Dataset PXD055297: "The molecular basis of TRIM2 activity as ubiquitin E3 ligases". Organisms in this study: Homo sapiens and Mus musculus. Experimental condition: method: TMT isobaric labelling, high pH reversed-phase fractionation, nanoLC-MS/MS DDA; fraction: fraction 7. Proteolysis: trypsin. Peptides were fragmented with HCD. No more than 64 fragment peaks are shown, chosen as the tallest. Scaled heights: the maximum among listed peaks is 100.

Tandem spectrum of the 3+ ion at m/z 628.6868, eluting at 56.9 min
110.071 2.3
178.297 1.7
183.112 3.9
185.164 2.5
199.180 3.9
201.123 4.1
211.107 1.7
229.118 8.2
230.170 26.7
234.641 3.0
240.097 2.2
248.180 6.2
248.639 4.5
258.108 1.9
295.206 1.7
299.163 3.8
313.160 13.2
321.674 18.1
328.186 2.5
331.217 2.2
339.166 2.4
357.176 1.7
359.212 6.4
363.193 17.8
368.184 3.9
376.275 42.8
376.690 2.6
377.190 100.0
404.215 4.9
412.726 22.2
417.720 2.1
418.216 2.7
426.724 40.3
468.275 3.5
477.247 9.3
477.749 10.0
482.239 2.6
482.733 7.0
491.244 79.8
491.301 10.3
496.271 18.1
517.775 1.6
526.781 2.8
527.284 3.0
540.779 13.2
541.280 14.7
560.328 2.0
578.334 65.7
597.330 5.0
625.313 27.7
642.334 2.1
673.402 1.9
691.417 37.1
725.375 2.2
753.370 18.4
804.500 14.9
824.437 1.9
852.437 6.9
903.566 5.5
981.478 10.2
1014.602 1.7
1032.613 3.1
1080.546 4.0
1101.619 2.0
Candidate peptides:
1. (tmt)-EHEQVEVLLSDK(tmt) (prob. 0.99)
PTMs: a TMT 6/10/11-plex tag on the N-terminus and a TMT 6/10/11-plex tag on K12 | Theoretical neutral mass: 1883.0406 Da | Precursor error: -1.1 ppm | Intensity explained: 83% | Cleavages seen: 11 of 11 | Protein's organism: Mus musculus | Order not fixed by the main ion series: none
Identified fragments: 376.275 -> y1 | 491.301 -> y2 | 578.334 -> y3 | 691.417 -> y4 | 804.500 -> y5 | 903.566 -> y6 | 1032.613 -> y7 | 359.212 -> b1 | 496.271 -> b2 | 248.639 -> b2^2+ | 625.313 -> b3 | 313.160 -> b3^2+ | 753.370 -> b4 | 377.190 -> b4^2+ | 852.437 -> b5 | 426.724 -> b5^2+ | 981.478 -> b6 | 491.244 -> b6^2+ | 1080.546 -> b7 | 540.779 -> b7^2+ | 560.328 -> y3-18 | 673.402 -> y4-18 | 1014.602 -> y7-18 | 368.184 -> b4-18^2+ | 417.720 -> b5-18^2+ | 482.239 -> b6-18^2+ | 482.733 -> b6-17^2+ | 331.217 -> a1 | 468.275 -> a2 | 725.375 -> a4 | 183.112 -> int LS-18 | 201.123 -> int LS | 211.107 -> int VE-18 | 229.118 -> int VE | 240.097 -> int EQ-18 | 258.108 -> int EQ | 328.186 -> int VEV | 339.166 -> int EQV-18 | 357.176 -> int EQV | 110.071 -> imm(H) | 230.170 -> whole tag | 541.280 -> b7^2+ M+1